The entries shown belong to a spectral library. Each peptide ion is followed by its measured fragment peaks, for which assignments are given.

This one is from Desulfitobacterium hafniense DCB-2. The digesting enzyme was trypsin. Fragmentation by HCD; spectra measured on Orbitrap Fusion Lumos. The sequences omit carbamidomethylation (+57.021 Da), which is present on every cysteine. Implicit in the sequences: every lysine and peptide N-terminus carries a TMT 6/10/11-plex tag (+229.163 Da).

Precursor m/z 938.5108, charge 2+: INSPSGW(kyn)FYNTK
120.081 : 2 <immonium F>
136.076 : 2 <immonium Y>
146.061 : 3
156.124 : 2
157.098 : 2 <SP-28 internal>
173.150 : 9
174.056 : 3
176.167 : 2
178.250 : 8
178.256 : 5
185.093 : 4 <SP internal>
186.154 : 11
188.167 : 2
230.171 : 100 <whole tag>
230.178 : 8
259.141 : 7
315.261 : 25 <a1>
343.256 : 22 <b1>
376.278 : 18 <y1>
413.310 : 2
429.305 : 5 <a2>
432.190 : 8 <PSGW(kyn) internal>
457.300 : 30 <b2>
459.314 : 2 <y2-18>
477.326 : 14 <y2>
516.337 : 22 <a3>
526.321 : 3 <b3-18>
544.332 : 21 <b3>
579.259 : 2 <PSGW(kyn)F internal>
591.369 : 14 <y3>
700.422 : 3 <a5>
728.418 : 5 <b5>
754.433 : 15 <y4>
785.439 : 5 <b6>
802.465 : 16
901.502 : 9 <y5>
902.504 : 9 <y5 13C>
930.496 : 5
975.513 : 12 <b7>
1074.551 : 3 <y6-17>
1075.552 : 8
1092.581 : 3
1094.586 : 4 <a8>
1095.589 : 6
1122.583 : 6 <b8>
1123.585 : 8 <b8 13C>
1148.596 : 3 <y7>
1149.599 : 7
1179.564 : 3
1235.631 : 2 <y8>
1236.631 : 4
1258.653 : 2
1286.647 : 4
1315.667 : 2 <y9-17>
1332.682 : 4 <y9>
1333.684 : 16
1355.675 : 2
1400.687 : 5
1420.715 : 5
1534.757 : 6
1647.847 : 2
1704.863 : 5
1718.881 : 5
1721.886 : 7
Assignment confidence: 90%

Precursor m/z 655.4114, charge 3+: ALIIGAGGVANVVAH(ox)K
110.072 : 26 <immonium H>
120.082 : 16
155.125 : 6
158.093 : 8 <AN-28 internal>
167.094 : 9
175.120 : 7
178.250 : 66
178.256 : 47
183.150 : 8
186.088 : 23 <AN internal>
186.125 : 9
192.104 : 7
193.073 : 8
215.115 : 11
230.172 : 35 <whole tag>
257.163 : 6
268.167 : 7
277.121 : 7
282.336 : 7
285.157 : 8 <VAN internal>
301.209 : 20 <b1>
313.247 : 6
349.246 : 16
350.223 : 11 <y4^2+>
362.184 : 7
376.278 : 25 <y1>
384.766 : 8
385.267 : 11
404.487 : 6
406.278 : 6
413.276 : 23
414.294 : 26 <b2>
420.240 : 7
431.953 : 7
441.788 : 15
448.279 : 19
470.195 : 6
496.284 : 12
499.741 : 6
512.307 : 14 <y2-17>
526.837 : 6
527.379 : 60 <b3>
529.334 : 11 <y2>
557.347 : 7
600.371 : 57 <y3>
640.464 : 34 <b4>
658.416 : 10
696.484 : 6
697.486 : 53 <b5>
699.440 : 100 <y4>
709.424 : 15
741.457 : 14
759.465 : 39
768.523 : 27 <b6>
798.507 : 12 <y5>
825.542 : 20 <b7>
872.551 : 34
882.567 : 93 <b8>
912.553 : 22 <y6>
949.342 : 6
981.636 : 14 <b9>
983.590 : 17 <y7>
1052.678 : 12 <b10>
1167.720 : 7
Assignment confidence: 90%